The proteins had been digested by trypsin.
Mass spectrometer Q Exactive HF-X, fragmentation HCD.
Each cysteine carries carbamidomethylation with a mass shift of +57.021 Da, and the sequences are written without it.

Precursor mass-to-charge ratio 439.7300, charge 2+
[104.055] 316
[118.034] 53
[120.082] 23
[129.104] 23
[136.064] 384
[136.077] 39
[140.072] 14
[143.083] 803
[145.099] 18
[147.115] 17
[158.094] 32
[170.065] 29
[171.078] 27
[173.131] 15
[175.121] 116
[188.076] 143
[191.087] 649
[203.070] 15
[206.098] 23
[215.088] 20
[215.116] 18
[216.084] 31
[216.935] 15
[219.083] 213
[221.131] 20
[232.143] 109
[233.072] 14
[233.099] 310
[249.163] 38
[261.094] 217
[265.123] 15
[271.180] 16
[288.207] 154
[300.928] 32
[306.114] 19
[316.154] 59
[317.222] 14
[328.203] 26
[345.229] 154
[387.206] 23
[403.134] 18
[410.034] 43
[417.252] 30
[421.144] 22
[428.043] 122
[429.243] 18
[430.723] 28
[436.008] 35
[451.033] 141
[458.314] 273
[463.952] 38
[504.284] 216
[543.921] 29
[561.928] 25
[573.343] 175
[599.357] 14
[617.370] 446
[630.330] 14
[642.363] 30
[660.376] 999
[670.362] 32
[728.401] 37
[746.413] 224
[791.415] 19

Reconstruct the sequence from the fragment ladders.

Precursor m/z 439.7300, charge 2+, neutral mass 877.445 Da.

Reading from the C-terminal end, the y series starts at water plus a proton (19.018):
y1 175.121: +156.103 = R
y2 232.143: +57.022 = G
y3 345.229: +113.086 = L/I
y4 458.314: +113.085 = L/I
y5 573.343: +115.029 = D
y6 660.376: +87.033 = S
y7 791.415: +131.039 = M
The gap from the last y ion to the whole peptide (MH+) is 87.04, which corresponds to S

b fragments, read from the N-terminus, starting with one proton (1.007):
b2 219.083: +218.076 = a gap (could be A + M(+15.99), or M + S, in either order)
b3 306.114: +87.031 = S
b4 421.144: +115.030 = D

Peptide matched to the spectrum: SMSDIIGR, computed mass 877.433 Da. The masses do not tell L from I, so that choice is not read from the ladders.

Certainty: 0.99
Fragment annotation: immonium M = 104.06, y1-NH3 = 158.09, y1 = 175.12, a2 = 191.09, int(SD) = 203.07, y2-NH3 = 215.12, b2 = 219.08, y2 = 232.14, b3 = 306.11, int(SDI) = 316.15, y3-NH3 = 328.20, y3 = 345.23, y7-H2O(2+) = 387.21, b4-H2O = 403.13, b4 = 421.14, int(SDII) = 429.24, precursor-H2O(2+) = 430.72, y4 = 458.31, y5 = 573.34, y6-H2O = 642.36, y6 = 660.38, y7 = 791.42